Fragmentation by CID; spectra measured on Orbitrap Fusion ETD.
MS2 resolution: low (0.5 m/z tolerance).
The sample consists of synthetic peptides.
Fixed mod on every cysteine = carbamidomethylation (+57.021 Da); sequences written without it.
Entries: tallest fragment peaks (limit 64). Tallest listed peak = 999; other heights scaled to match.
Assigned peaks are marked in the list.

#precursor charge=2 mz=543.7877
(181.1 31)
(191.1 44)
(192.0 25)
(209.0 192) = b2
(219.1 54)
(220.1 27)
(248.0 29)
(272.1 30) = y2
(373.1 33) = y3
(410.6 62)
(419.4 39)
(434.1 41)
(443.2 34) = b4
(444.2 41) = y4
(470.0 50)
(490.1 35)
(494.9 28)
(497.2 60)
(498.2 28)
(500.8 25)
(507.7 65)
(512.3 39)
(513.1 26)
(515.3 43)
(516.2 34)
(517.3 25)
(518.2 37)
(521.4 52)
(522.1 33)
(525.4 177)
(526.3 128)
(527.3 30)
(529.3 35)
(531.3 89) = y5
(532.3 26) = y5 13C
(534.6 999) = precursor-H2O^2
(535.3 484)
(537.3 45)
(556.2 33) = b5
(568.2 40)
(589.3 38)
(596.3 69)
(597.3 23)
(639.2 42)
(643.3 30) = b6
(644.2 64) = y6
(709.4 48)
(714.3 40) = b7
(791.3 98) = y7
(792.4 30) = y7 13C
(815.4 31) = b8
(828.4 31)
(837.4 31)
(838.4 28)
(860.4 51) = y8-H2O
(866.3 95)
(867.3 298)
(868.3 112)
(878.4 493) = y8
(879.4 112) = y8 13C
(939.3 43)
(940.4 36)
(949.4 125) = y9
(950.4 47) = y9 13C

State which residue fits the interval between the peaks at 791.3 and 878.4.
That is a gap of 87.1, so it matches serine (S) (residue mass 87.0).

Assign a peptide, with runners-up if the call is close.
HASFLSATPR
P(correct): 0.99
Also possible: none found

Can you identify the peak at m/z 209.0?
m/z 209.0: b2, the first 2 residues (HA), charge 1+.

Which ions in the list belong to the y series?
y2, y3, y4, y5, y6, y7, y8 and y9.